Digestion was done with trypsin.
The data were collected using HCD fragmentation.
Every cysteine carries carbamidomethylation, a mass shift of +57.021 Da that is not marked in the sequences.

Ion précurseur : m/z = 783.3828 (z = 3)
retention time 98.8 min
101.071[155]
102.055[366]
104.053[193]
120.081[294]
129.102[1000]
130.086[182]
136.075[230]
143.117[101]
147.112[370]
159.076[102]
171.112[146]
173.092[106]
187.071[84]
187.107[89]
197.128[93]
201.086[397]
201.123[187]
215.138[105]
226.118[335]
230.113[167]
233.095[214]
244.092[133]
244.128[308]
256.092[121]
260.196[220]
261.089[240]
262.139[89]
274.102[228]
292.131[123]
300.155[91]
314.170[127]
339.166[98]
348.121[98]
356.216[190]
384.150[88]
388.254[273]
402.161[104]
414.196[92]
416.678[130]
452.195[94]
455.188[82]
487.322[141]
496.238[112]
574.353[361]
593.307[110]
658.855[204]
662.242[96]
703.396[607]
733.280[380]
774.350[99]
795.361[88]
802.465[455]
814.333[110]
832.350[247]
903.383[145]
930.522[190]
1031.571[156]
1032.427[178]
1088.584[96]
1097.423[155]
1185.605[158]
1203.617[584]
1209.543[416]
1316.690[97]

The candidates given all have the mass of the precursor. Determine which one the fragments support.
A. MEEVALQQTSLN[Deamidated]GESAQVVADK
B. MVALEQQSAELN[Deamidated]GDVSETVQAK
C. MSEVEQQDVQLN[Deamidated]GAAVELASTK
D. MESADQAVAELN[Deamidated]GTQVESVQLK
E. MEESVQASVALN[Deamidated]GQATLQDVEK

Option: D; peptide: MESADQAVAELN[Deamidated]GTQVESVQLK. Matching b and y ions: 3 for A, 1 for B, 3 for C, 20 for D and 3 for E.

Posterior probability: 0.99
Peak annotations:
129.102	y1-H2O+
703.396	y6+
1203.617	y11+
802.465	y7+
201.086	internal AE
733.280	b7+
147.112	y1+
102.055	E immonium
574.353	y5+
388.254	y3+
832.350	b8+
261.089	b2+
274.102	internal SAD
260.196	y2+
233.095	a2+
658.855	y12++
104.053	M immonium
930.522	y8+
130.086	y1-NH3+
1032.427	b10+
230.113	internal TQ
1185.605	y11-H2O+
1031.571	y9+
101.071	Q immonium
171.112	internal AV
903.383	b9+
487.322	y4+
244.092	internal DQ
314.170	internal AEL
256.092	internal SAD-H2O
593.307	y11-H2O++
814.333	b8-H2O+
173.092	internal AE-CO
402.161	internal SADQ
159.076	internal SA
143.117	internal AV-CO
348.121	b3+
1316.690	y12+
662.242	b6+
1088.584	y10+
414.196	internal DQAV
300.155	internal VAE
187.107	internal SV
187.071	internal AD